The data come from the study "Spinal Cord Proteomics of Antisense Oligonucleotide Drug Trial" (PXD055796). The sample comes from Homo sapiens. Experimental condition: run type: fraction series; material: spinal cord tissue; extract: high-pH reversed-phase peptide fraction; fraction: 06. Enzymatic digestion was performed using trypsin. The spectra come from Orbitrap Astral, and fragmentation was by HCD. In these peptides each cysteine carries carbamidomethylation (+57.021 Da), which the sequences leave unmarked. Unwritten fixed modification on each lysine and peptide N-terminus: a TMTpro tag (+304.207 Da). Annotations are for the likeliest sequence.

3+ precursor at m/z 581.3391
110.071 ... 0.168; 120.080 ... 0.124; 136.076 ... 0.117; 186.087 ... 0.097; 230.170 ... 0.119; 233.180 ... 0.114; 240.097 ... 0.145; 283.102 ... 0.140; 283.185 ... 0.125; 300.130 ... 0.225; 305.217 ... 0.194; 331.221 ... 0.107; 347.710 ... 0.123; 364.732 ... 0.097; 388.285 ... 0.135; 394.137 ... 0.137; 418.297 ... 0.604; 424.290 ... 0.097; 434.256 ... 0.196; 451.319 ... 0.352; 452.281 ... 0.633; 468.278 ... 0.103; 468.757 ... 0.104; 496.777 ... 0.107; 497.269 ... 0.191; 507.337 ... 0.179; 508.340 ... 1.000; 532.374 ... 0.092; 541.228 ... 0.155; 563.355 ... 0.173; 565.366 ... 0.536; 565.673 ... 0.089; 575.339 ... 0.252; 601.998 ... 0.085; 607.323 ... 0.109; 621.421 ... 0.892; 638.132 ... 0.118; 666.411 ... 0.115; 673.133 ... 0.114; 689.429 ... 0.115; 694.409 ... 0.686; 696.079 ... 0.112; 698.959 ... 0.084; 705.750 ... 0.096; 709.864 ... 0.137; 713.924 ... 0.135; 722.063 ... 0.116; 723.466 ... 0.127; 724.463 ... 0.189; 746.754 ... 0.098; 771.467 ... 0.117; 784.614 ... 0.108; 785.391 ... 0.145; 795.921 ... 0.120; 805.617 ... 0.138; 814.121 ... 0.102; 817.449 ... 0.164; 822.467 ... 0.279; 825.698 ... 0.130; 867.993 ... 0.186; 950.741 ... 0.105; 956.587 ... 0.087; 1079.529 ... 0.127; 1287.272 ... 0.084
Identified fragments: 451.319: y1 +K, 508.340: y2 +G, 621.421: y3 +L, 452.281: b1 +F, 565.366: b2 +L, 694.409: b3 +E, 822.467: b4 +Q, 424.290: a1, 666.411: a3, 575.339: precursor-H2O^3+, 186.087: internal-GQ, 300.130: internal-QNG, 120.080: F immonium
ID: FLEQNGQLGK
Assignment confidence: secure, 99%
Modifications: only the fixed ones; Molecular formula: C66[13C]14H130N16[15N]4O22; Monoisotopic mass: 1741.0020 Da; Error: -3.7 ppm; Explained intensity: 43%; Source protein: Nesprin-1 (SYNE1, Q8NF91); Protein positions: 5486-5495; Neutral mass: 1740.995 Da; Residues the ladder does not order: N5-Q7